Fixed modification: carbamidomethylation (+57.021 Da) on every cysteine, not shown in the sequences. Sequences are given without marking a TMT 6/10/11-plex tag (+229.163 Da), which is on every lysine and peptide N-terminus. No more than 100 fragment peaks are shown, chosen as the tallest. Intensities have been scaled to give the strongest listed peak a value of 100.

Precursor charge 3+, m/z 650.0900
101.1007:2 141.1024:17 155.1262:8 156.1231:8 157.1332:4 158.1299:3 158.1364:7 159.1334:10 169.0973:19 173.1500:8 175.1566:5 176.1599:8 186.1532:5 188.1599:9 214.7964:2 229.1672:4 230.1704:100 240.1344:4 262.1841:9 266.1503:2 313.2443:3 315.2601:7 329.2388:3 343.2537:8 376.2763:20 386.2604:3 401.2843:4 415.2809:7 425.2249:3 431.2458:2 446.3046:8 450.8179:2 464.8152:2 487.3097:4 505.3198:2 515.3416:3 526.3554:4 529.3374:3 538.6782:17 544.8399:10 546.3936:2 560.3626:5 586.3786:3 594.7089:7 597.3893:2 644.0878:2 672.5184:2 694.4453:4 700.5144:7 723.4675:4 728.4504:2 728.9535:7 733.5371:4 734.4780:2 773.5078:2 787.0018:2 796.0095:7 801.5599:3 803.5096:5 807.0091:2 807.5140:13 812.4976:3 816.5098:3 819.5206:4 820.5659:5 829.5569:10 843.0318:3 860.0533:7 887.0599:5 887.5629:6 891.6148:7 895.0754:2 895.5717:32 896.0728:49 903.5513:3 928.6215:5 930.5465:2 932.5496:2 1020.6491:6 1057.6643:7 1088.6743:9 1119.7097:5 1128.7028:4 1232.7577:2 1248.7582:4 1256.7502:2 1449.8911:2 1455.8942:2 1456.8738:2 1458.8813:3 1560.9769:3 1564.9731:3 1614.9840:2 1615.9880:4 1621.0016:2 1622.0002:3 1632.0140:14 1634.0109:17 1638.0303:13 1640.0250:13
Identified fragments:
376.2763 y1 +K
733.5371 y2 +K
820.5659 y3 +S
891.6148 y4 +A
446.3046 y4^2+
1020.6491 y5 +E
1119.7097 y6 +V
560.3626 y6^2+
1248.7582 y7 +E
803.5096 y8^2+ +K
343.2537 b1 +L
700.5144 b2 +K
829.5569 b3 +E
415.2809 b3^2+
928.6215 b4 +V
464.8152 b4^2+
1057.6643 b5 +E
529.3374 b5^2+
1128.7028 b6 +A
787.0018 b8^2+ +SK
315.2601 a1
672.5184 a2
801.5599 a3
644.0878 precursor-H2O^3+
230.1704 cleaved tag
Possible sequences:
- LKEVEASKK, probability 90%
Modified residues: only the fixed ones
Elemental formula: C77[13C]16H162N16[15N]4O23
Calculated monoisotopic mass: 1947.2540 Da
Matched intensity: 34%
Bonds covered: 8 of 8
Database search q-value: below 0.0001
Source protein: Protein kinase C and casein kinase II substrate protein 3 (Pacsin3, Q99JB8)
Protein positions: 147-155
Species: Mus musculus

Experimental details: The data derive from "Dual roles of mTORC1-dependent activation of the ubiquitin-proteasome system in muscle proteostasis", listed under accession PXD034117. Organism(s): Mus musculus. Experimental condition: material: skeletal muscle. Digested with trypsin. The measurements were made on Q Exactive HF.